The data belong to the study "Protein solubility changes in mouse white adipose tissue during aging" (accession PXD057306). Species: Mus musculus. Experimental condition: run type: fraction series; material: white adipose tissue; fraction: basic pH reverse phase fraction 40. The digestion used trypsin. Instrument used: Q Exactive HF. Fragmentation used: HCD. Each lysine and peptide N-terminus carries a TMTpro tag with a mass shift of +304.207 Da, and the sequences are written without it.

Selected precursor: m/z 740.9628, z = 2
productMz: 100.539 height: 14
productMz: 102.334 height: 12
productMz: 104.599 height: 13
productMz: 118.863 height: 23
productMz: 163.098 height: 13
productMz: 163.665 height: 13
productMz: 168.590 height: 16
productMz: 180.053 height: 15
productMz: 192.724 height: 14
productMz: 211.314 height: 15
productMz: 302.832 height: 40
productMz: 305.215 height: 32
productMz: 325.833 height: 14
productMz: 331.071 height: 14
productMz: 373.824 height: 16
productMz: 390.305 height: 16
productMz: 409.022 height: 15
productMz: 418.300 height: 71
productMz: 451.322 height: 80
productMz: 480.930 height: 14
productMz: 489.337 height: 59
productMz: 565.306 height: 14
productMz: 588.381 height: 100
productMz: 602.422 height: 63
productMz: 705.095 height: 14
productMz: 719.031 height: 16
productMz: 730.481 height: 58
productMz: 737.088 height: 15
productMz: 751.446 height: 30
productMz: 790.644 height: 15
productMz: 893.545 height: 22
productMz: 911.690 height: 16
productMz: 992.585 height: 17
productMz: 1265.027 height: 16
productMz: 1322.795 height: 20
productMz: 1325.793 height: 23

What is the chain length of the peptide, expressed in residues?
Length: 7 residues.

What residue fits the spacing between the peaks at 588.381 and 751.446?
Peak-to-peak difference 163.065; matches tyrosine (Y), residue mass 163.063.

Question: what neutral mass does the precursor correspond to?
1479.911 Da; that is (m/z − 1.00728) times 2.

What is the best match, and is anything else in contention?
* IALQYHK (high)

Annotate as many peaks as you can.
588.38	y2
451.32	y1
418.30	b1
602.42	b3
489.34	b2
730.48	b4
305.22	whole tag
751.45	y3
893.55	b5
992.59	y5
390.31	a1

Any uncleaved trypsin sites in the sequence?
No site was missed.

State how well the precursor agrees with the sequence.
The theoretical value, m/z 740.9602, yields a relative error of +3.5 ppm.

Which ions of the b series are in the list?
b1, b2, b3, b4 and b5.